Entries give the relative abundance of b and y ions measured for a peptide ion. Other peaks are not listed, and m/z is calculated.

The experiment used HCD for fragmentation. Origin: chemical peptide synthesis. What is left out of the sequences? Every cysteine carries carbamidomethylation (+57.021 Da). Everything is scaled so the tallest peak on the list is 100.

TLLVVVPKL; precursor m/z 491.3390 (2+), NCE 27
132.102[15%] y1
215.139[91%] b2
260.197[4%] y2
328.223[45%] b3
357.250[89%] y3
384.273[7%] y7^2
427.292[13%] b4
440.815[2%] y8^2
456.318[19%] y4
526.360[5%] b5
555.386[57%] y5
625.428[2%] b6
654.455[60%] y6
767.539[100%] y7
850.576[1%] b8
880.623[2%] y8

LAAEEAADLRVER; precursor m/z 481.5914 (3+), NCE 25
175.119[1%] y1
185.128[15%] b2
256.166[3%] b3
336.711[10%] y5^2
429.743[2%] y7^2
465.262[8%] y8^2
520.772[1%] b10^2
529.783[14%] y9^2
594.304[20%] y10^2
629.823[100%] y11^2
656.325[1%] b7
665.341[43%] y12^2
672.415[1%] y5

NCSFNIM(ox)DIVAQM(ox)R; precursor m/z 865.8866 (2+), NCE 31
175.119[17%] y1
275.081[100%] b2
322.154[18%] y2
362.113[25%] b3
450.213[29%] y3
509.181[10%] b4
521.250[77%] y4
554.778[2%] y9^2
620.318[54%] y5
623.224[13%] b5
733.403[24%] y6
736.308[18%] b6
848.429[35%] y7
995.465[58%] y8
1108.549[23%] y9
1111.455[3%] b9
1222.592[25%] y10
1369.660[12%] y11
1456.692[10%] y12

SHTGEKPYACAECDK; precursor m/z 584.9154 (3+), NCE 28
147.113[7%] y1
225.098[100%] b2
262.140[4%] y2
320.656[1%] b6^2
326.146[16%] b3
369.182[3%] b7^2
383.167[1%] b4
391.644[3%] y6^2
422.170[7%] y3
427.163[1%] y7^2
450.714[5%] b8^2
486.233[6%] b9^2
508.694[1%] y8^2
512.210[6%] b5
551.213[6%] y4
557.221[21%] y9^2
566.248[3%] b10^2
601.767[2%] b11^2
621.268[10%] y10^2
622.250[10%] y5
640.305[5%] b6
666.288[3%] b12^2
685.789[2%] y11^2
714.300[32%] y12^2
746.303[1%] b13^2
764.824[97%] y13^2
782.281[13%] y6
803.817[5%] b14^2
853.318[14%] y7
900.421[1%] b8
971.458[1%] b9
1016.381[4%] y8
1113.434[20%] y9
1241.529[1%] y10

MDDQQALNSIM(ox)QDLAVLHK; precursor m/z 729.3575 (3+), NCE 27
147.113[41%] y1
247.075[31%] b2
397.256[46%] y3
496.324[35%] y4
535.787[45%] y9^2
567.361[30%] y5
635.845[45%] y11^2
680.445[29%] y6
692.866[47%] y12^2
784.927[100%] y14^2
795.472[35%] y7
848.956[53%] y15^2
923.531[36%] y8
970.499[35%] y17^2
1028.012[46%] y18^2
1070.566[74%] y9
1384.725[26%] y12

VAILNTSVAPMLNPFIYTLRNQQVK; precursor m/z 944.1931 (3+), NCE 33
147.113[12%] y1
171.113[44%] b2
284.197[67%] b3
397.281[11%] b4
511.324[7%] b5
616.341[8%] y5
753.925[16%] y12^2
810.946[20%] y13^2
867.489[15%] y14^2
885.526[10%] y7
981.535[100%] y16^2
1017.054[59%] y17^2
1066.588[17%] y18^2
1110.104[17%] y19^2
1149.637[35%] y9
1160.628[13%] y20^2
1217.649[15%] y21^2
1506.843[69%] y12
1620.886[21%] y13
1962.063[13%] y16

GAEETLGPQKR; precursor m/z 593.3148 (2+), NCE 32
129.066[18%] b2
175.119[13%] y1
258.108[16%] b3
293.177[2%] y5^2
303.214[4%] y2
349.719[3%] y6^2
387.151[8%] b4
400.243[13%] y7^2
431.272[1%] y3
464.764[18%] y8^2
488.199[11%] b5
528.325[27%] y4
529.285[25%] y9^2
564.804[7%] y10^2
585.347[100%] y5
601.283[4%] b6
658.304[2%] b7
698.431[44%] y6
799.478[40%] y7
883.416[1%] b9
928.521[21%] y8
1011.511[1%] b10
1057.564[5%] y9

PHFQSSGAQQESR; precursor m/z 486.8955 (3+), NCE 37
175.119[25%] y1
235.119[84%] b2
255.627[8%] b4^2
260.130[1%] y4^2
262.151[77%] y2
299.143[2%] b5^2
324.159[2%] y5^2
371.169[3%] b7^2
382.187[19%] b3
391.194[55%] y3
406.688[2%] b8^2
510.246[20%] b4
519.252[100%] y4
597.278[9%] b5
647.311[55%] y5
684.310[7%] b6
718.348[11%] y6
741.331[52%] b7
775.369[25%] y7
812.369[17%] b8
862.401[6%] y8
940.427[3%] b9
949.433[3%] y9

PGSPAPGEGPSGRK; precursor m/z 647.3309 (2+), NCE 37
147.113[10%] y1
155.081[36%] b2
242.114[47%] b3
339.166[6%] b4
394.206[3%] y8^2
410.203[14%] b5
442.733[68%] y9^2
478.251[6%] y10^2
526.778[9%] y11^2
544.320[6%] y5
574.278[3%] b13^2
601.342[33%] y6
730.384[7%] y7
787.406[17%] y8
884.458[100%] y9
955.496[16%] y10
1052.548[32%] y11
1139.580[5%] y12
1196.602[10%] y13

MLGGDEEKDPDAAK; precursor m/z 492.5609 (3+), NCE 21
147.113[1%] y1
245.132[12%] b2
289.187[1%] y3
302.153[1%] b3
372.698[1%] y7^2
404.214[1%] y4
437.219[1%] y8^2
474.202[1%] b5
488.208[1%] b9^2
501.267[6%] y5
501.741[1%] y9^2
559.254[1%] y10^2
587.765[2%] y11^2
594.248[1%] b11^2
616.276[100%] y12^2
629.766[1%] b12^2
672.818[39%] y13^2
732.287[1%] b7
744.389[1%] y7
873.431[1%] y8

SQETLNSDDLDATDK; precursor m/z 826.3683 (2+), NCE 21
147.113[6%] y1
216.098[90%] b2
262.140[14%] y2
345.140[53%] b3
363.187[22%] y3
434.225[19%] y4
446.188[39%] b4
547.236[1%] y10^2
549.251[19%] y5
559.272[34%] b5
603.778[2%] y11^2
654.302[2%] y12^2
662.336[8%] y6
673.315[18%] b6
718.823[20%] y13^2
760.347[8%] b7
777.362[11%] y7
782.852[4%] y14^2
875.374[4%] b8
892.389[23%] y8
979.421[53%] y9
990.401[3%] b9
1093.464[100%] y10
1103.485[4%] b10
1206.548[36%] y11
1218.512[5%] b11
1289.549[5%] b12
1307.596[43%] y12
1390.597[2%] b13
1436.639[37%] y13
1505.624[2%] b14

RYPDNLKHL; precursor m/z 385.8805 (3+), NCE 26
132.102[24%] y1
209.116[6%] b3^2
255.674[9%] y4^2
266.629[2%] b4^2
269.161[51%] y2
312.695[27%] y5^2
320.172[100%] b2
323.651[2%] b5^2
397.256[33%] y3
418.735[5%] y7^2
500.267[2%] y8^2
510.340[26%] y4
512.770[28%] b8^2
532.251[90%] b4
624.383[9%] y5
646.294[42%] b5
739.410[5%] y6
759.378[8%] b6
836.462[2%] y7
887.473[29%] b7

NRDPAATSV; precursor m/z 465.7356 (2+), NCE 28
118.086[27%] y1
205.118[88%] y2
242.119[4%] b4^2
271.151[5%] b2
277.638[6%] b5^2
306.166[12%] y3
313.156[13%] b6^2
363.680[10%] b7^2
386.178[19%] b3
407.196[2%] b8^2
483.231[5%] b4
545.293[1%] y6
554.268[48%] b5
625.305[100%] b6
726.353[80%] b7
813.385[30%] b8

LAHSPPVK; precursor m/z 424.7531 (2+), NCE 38
147.113[100%] y1
253.640[24%] b5^2
322.187[19%] b3
332.692[20%] y6^2
343.234[22%] y3
440.287[77%] y4
506.272[17%] b5
527.319[31%] y5
735.415[21%] y7